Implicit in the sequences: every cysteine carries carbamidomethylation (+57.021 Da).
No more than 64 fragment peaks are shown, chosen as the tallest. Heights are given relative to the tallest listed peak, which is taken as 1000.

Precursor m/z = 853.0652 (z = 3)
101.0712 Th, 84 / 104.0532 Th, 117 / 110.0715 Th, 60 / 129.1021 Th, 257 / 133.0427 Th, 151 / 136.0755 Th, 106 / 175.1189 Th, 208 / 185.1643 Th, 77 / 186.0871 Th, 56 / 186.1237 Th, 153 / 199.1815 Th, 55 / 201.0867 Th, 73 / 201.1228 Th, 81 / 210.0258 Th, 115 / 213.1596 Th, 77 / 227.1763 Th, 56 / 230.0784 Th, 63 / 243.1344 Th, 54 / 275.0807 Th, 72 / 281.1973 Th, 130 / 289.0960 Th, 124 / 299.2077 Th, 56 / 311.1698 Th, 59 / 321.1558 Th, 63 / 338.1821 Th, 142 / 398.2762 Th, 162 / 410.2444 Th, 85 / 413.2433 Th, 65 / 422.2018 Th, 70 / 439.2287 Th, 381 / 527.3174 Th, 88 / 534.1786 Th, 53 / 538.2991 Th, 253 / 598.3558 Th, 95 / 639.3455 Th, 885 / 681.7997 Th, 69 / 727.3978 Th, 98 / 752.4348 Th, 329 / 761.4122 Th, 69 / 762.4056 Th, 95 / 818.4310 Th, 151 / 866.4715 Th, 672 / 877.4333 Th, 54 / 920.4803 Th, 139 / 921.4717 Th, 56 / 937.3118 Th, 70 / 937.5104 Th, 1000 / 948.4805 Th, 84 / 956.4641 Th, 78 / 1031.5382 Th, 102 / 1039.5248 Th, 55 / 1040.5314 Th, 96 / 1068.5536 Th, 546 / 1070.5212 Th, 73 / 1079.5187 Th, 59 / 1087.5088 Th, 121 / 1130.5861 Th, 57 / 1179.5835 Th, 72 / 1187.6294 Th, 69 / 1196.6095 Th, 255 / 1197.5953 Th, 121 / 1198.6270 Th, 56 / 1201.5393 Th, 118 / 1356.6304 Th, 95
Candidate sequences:
#1 GKLVEAEDNMNCQMANITVTYR (99%)
Elemental formula: C105H173N31O37S3 | Explained intensity: 77% | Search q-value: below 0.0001 | Precursor neutral mass: 2556.174 Da | Stretches of unproven order: G1-K2, D8-N9
Interpreted peaks:
101.0712 Th, 84 <Imm-Q> / 104.0532 Th, 117 <Imm-M> / 110.0715 Th, 60 <n/a> / 129.1021 Th, 257 <n/a> / 133.0427 Th, 151 <Imm-C(cam)> / 136.0755 Th, 106 <Imm-Y> / 175.1189 Th, 208 <y1> / 185.1643 Th, 77 <int(LV-28)> / 186.0871 Th, 56 <int(AN)> / 186.1237 Th, 153 <b2> / 199.1815 Th, 55 <n/a> / 201.0867 Th, 73 <int(EA)> / 201.1228 Th, 81 <int(TV)> / 210.0258 Th, 115 <n/a> / 213.1596 Th, 77 <int(LV)> / 227.1763 Th, 56 <n/a> / 230.0784 Th, 63 <int(DN)> / 243.1344 Th, 54 <n/a> / 275.0807 Th, 72 <int(NC)> / 281.1973 Th, 130 <b3-18> / 289.0960 Th, 124 <int(CQ)> / 299.2077 Th, 56 <b3> / 311.1698 Th, 59 <y5-18^2+> / 321.1558 Th, 63 <y2-17> / 338.1821 Th, 142 <y2> / 398.2762 Th, 162 <b4> / 410.2444 Th, 85 <n/a> / 413.2433 Th, 65 <n/a> / 422.2018 Th, 70 <y3-17> / 439.2287 Th, 381 <y3> / 527.3174 Th, 88 <b5> / 534.1786 Th, 53 <int(MNCQ)> / 538.2991 Th, 253 <y4> / 598.3558 Th, 95 <b6> / 639.3455 Th, 885 <y5> / 681.7997 Th, 69 <n/a> / 727.3978 Th, 98 <b7> / 752.4348 Th, 329 <y6> / 761.4122 Th, 69 <n/a> / 762.4056 Th, 95 <n/a> / 818.4310 Th, 151 <n/a> / 866.4715 Th, 672 <y7> / 877.4333 Th, 54 <n/a> / 920.4803 Th, 139 <y8-17> / 921.4717 Th, 56 <n/a> / 937.3118 Th, 70 <n/a> / 937.5104 Th, 1000 <y8> / 948.4805 Th, 84 <n/a> / 956.4641 Th, 78 <b9> / 1031.5382 Th, 102 <n/a> / 1039.5248 Th, 55 <n/a> / 1040.5314 Th, 96 <n/a> / 1068.5536 Th, 546 <y9> / 1070.5212 Th, 73 <n/a> / 1079.5187 Th, 59 <n/a> / 1087.5088 Th, 121 <b10> / 1130.5861 Th, 57 <n/a> / 1179.5835 Th, 72 <y10-17> / 1187.6294 Th, 69 <n/a> / 1196.6095 Th, 255 <y10> / 1197.5953 Th, 121 <n/a> / 1198.6270 Th, 56 <n/a> / 1201.5393 Th, 118 <n/a> / 1356.6304 Th, 95 <y11>

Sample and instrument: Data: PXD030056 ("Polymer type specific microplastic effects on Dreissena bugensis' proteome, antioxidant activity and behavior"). Species sampled: Dreissena rostriformis bugensis. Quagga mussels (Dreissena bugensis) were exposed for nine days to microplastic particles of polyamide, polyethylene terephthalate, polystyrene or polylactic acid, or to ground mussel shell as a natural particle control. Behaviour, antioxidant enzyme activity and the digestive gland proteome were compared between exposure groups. Experimental condition: material: digestive gland. Enzyme: trypsin. Instrument = Q Exactive HF-X.